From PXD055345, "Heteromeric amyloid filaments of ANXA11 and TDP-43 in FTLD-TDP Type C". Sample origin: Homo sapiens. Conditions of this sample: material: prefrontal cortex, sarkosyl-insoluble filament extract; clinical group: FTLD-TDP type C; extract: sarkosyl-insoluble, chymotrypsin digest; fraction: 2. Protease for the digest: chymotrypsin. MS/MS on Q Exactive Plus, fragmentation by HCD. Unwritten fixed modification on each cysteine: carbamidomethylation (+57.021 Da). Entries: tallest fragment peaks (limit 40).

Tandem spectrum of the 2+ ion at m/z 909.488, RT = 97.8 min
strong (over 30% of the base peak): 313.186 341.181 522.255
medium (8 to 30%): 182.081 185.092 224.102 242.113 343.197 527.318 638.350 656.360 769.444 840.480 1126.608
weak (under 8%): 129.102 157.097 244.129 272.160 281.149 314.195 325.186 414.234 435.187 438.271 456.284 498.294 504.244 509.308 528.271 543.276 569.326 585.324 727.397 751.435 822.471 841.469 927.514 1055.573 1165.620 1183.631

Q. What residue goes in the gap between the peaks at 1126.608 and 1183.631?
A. The spacing comes out at 57.023. That corresponds to glycine (G), residue mass 57.021.

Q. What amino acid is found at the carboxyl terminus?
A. Y, tyrosine.

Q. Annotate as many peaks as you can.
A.
ion	m/z
y1	182.081
y2	281.149
y5	522.255
b3	272.160
b4	343.197
b5	456.284
b6	527.318
b7	656.360
b8	769.444
b9	840.480
b10	927.514
b11	1055.573
b12	1126.608
b13	1183.631
y5-18	504.244
b4-18	325.186
b5-18	438.271
b6-18	509.308
b7-18	638.350
b8-18	751.435
b9-18	822.471
b13-18	1165.620
internal GV-28	129.102
internal GV	157.097
internal PS	185.092
internal PSG-18	224.102
internal PSG	242.113
internal SGV	244.129
internal PSGV	341.181

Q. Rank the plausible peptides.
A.
- SALALAELASQAGIPSGVY, 0.99

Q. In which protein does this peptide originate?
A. Succinate-semialdehyde dehydrogenase, mitochondrial (ALDH5A1, P51649), residues 236 to 254.

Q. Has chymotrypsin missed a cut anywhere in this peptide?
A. Missed sites: 3, after L3, L5 and L8.